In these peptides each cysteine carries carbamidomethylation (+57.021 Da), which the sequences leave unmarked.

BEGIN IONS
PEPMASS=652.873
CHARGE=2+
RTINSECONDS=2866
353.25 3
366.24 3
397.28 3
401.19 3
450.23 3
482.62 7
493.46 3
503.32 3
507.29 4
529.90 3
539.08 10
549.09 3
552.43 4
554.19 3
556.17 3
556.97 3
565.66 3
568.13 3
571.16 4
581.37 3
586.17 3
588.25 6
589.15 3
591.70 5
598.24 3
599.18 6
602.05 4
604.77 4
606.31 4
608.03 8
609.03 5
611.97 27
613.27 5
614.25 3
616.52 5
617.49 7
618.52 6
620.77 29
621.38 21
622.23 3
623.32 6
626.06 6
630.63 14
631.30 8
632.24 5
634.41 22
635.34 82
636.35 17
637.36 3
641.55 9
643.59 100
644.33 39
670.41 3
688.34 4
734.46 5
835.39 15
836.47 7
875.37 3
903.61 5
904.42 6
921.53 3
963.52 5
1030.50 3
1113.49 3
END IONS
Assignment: EVLKTM[+15.9949]WLLR
Confidence: 95%
Competing matches: n/a
Intensity explained: 26%
Bond coverage: 5 of 9
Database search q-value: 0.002
Protein: Avidin (AVD, P02701)
Location: 115-124
Precursor neutral mass: 1303.731 Da
Residues whose order the peaks leave open: E1-V2, M6-W7, L8-R10
What each peak is: 401.19 [y3] | 539.08 [y8²⁺] | 554.19 [b5-NH3] | 643.59 [prec-H2O²⁺] | 734.46 [y5] | 835.39 [y6] | 836.47 [y6 iso1] | 904.42 [b7] | 963.52 [y7] | 1113.49 [b9-NH3]

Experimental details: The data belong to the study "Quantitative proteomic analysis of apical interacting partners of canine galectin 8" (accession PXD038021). Organism of origin: Canis lupus familiaris. Experimental condition: treatment: GST-galectin 8 pull-down; extract: apical biotinylation and two-step affinity purification. The proteins had been digested by trypsin. Fragmentation was carried out by CID, with LTQ Orbitrap Elite as the instrument. Expect fragment mass errors of up to 0.5 m/z.